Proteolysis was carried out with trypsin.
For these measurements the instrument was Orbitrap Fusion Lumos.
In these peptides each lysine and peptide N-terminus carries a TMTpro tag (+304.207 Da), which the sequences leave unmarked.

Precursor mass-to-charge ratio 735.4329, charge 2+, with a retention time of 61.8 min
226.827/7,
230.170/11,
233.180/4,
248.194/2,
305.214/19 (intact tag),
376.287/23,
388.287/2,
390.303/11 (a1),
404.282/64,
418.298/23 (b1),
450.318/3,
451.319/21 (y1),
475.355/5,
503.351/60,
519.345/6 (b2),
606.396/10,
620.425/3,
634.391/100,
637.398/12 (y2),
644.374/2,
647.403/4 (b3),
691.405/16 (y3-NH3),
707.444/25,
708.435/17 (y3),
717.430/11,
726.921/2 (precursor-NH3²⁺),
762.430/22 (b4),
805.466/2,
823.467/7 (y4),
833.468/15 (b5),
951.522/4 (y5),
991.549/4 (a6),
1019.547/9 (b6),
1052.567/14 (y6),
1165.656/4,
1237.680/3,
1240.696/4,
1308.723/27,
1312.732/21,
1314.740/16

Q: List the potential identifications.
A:
* ITQDAWK	near certain, 99%